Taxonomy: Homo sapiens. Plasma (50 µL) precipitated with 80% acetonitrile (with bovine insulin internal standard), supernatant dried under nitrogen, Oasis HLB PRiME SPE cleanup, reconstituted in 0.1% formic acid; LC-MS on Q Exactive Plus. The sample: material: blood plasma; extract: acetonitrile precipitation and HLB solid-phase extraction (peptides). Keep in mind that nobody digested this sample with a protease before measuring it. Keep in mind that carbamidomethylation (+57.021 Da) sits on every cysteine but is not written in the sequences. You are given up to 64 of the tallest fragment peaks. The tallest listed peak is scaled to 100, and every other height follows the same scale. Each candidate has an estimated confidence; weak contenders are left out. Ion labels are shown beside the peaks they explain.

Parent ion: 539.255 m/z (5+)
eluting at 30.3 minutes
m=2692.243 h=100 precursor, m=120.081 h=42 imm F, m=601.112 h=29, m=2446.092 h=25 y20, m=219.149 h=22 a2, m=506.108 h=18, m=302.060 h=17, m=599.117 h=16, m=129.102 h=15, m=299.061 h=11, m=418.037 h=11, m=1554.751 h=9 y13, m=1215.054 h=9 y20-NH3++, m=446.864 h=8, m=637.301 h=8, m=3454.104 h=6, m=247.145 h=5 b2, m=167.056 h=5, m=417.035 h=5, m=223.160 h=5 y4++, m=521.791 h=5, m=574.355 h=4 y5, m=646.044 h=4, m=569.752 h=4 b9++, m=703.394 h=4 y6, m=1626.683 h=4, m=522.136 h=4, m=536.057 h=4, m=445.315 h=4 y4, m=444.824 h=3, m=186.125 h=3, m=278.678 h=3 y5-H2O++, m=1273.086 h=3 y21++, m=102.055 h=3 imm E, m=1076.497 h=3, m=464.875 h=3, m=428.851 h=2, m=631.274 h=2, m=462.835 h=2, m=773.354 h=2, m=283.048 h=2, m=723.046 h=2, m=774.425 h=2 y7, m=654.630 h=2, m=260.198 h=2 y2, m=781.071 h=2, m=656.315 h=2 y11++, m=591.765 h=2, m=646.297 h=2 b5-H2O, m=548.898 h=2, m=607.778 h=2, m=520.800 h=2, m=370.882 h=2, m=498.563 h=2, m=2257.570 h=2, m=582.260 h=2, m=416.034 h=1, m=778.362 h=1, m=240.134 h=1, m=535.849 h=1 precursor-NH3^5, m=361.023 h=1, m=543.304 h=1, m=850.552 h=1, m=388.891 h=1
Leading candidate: FVEKCCKADDKETCFAEEGKKL
Probability correct: 0.90
Calculated mass: 2691.2343 Da | Share of listed intensity explained: 53% | Bonds covered: 9 of 21 | Species: Homo sapiens | Measured neutral mass: 2691.239 Da | Stretches of unproven order: E3-D9, D10-K11, E12-F15, G19-K20, K21-L22